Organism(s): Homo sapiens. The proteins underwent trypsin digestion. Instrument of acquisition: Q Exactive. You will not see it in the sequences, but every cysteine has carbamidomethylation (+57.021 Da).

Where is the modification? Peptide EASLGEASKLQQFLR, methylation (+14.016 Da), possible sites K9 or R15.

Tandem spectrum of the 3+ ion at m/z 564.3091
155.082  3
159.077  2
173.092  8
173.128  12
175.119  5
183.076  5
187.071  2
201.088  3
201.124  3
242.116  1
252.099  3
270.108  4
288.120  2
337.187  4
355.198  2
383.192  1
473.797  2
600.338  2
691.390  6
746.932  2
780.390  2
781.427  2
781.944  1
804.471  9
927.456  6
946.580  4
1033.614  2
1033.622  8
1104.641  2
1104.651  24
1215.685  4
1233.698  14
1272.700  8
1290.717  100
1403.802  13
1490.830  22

Checked against y1 at 175.119, y5 at 691.390 and y6 at 804.471: K9 fits, no fit for R15. The site is K9, and the peptide is written EASLGEASK[+14.0157]LQQFLR.

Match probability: 90%
Explained peaks: int. AS at 159.077 | a2 at 173.092 | int. SL-CO at 173.128 | y1 at 175.119 | b2-H2O at 183.076 | int. GE at 187.071 | b2 at 201.088 | int. SL at 201.124 | b3-H2O at 270.108 | b3 at 288.120 | b4-H2O at 383.192 | y7++ at 473.797 | y5 at 691.390 | y14++ at 781.427 | y6 at 804.471 | y7 at 946.580 | y8 at 1033.614 | y9 at 1104.651 | y10-H2O at 1215.685 | y10 at 1233.698 | y11-H2O at 1272.700 | y11 at 1290.717 | y12 at 1403.802 | y13 at 1490.830